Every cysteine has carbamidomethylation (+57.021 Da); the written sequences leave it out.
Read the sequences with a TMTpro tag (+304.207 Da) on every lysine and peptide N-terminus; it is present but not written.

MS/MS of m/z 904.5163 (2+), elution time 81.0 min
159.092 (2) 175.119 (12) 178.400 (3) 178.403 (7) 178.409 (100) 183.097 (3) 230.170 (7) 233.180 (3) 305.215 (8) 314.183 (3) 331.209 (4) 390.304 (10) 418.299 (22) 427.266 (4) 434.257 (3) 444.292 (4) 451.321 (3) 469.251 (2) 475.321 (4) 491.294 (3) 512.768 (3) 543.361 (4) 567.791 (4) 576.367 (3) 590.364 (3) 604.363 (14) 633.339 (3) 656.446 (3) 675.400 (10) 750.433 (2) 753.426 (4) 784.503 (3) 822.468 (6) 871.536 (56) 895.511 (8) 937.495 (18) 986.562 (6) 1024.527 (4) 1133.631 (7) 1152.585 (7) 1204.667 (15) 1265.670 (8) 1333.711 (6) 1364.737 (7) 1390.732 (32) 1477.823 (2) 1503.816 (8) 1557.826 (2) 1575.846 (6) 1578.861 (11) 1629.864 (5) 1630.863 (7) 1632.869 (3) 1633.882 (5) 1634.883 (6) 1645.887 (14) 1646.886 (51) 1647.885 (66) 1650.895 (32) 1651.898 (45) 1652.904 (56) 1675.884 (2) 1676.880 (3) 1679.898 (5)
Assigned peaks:
| m/z | ion |
|---|---|
| 871.54 | y(8) |
| 1390.73 | y(13) |
| 418.30 | b(1) |
| 937.50 | b(6) |
| 1204.67 | y(11) |
| 604.36 | b(3) |
| 175.12 | y(1) |
| 390.30 | a(1) |
| 675.40 | b(4) |
| 1265.67 | b(9) |
| 895.51 | prec-18(2+) |
| 305.22 | intact tag |
| 1152.59 | b(8) |
| 1364.74 | b(10) |
| 1133.63 | y(10) |
| 986.56 | y(9) |
| 822.47 | b(5) |
| 1333.71 | y(12) |
| 331.21 | y(3) |
| 444.29 | y(4) |
| 1024.53 | b(7) |
| 475.32 | b(2) |
| 427.27 | y(4)-17 |
| 543.36 | y(5) |
| 576.37 | a(3) |
| 314.18 | y(3)-17 |
| 784.50 | y(7) |
| 656.45 | y(6) |
| 1477.82 | b(11) |
Top candidate: LGEAFDSQLVIGVR [secure]
Molecular formula: C75[13C]7H135N19[15N]2O24; Error: +0.9 ppm; Explained intensity: 37%; Bond coverage: 12 of 13; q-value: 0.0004; Organism: Homo sapiens; Stretches of unproven order: G12-V13

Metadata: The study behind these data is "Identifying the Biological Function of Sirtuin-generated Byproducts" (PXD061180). Sample organism: Homo sapiens. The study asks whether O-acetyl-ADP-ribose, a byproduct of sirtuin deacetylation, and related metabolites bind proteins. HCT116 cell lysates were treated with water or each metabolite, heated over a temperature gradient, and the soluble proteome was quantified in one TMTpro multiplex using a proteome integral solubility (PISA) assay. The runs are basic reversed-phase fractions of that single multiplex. Sample details: strain: HCT116; material: cell lysate; extract: soluble fraction after 48-58 °C heat gradient; multiplexed treatments: water control, O-acetyl-ADP-ribose, ADP-ribose, nicotinamide, NAD, AMP (1 mM each). The digesting enzyme was trypsin. The measurements used Orbitrap Fusion Lumos as the mass spectrometer and HCD for fragmentation.